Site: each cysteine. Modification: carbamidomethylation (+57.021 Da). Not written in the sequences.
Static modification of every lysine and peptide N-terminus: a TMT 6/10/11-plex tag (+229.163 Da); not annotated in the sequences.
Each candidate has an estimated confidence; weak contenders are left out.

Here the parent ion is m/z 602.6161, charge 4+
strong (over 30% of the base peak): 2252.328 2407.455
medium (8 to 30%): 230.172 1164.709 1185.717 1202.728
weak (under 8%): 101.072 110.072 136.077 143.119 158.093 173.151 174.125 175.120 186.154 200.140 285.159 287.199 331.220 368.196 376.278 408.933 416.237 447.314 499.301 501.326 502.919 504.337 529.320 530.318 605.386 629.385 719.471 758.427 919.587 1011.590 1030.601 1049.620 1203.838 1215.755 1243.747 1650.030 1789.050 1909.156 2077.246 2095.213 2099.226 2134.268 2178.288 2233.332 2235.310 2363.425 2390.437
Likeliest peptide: TAQVEQKPGGPKPQVR
Conf.: strong, 90%
Mods: only the fixed ones; Calculated mass: 2406.4316 Da; Mass error: +1.5 ppm; Matched intensity: 54%; From protein: Conserved hypothetical membrane protein (H16_B2071, Q0JZH1); Location: 909-924; Precursor neutral mass: 2406.435 Da
Marked peaks: 101.072 = imm(Q), 158.093 = y1-17, 175.120 = y1, 230.172 = intact tag, 331.220 = b1, 499.301 = y4, 530.318 = b3, 629.385 = b4, 758.427 = b5, 1030.601 = y15-17^2, 1164.709 = y9, 1215.755 = a7, 1243.747 = b7, 1650.030 = y11, 1909.156 = b12, 2077.246 = y15, 2134.268 = b14, 2233.332 = b15, 2407.455 = precursor

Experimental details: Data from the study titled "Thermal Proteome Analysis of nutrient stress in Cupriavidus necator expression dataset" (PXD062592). Sample species: Cupriavidus necator H16. Sample details: strain: H16; material: cells. Digestion: trypsin. What were the spectra measured on? Q Exactive. The software merged each recognised isotope cluster into one peak at charge 1.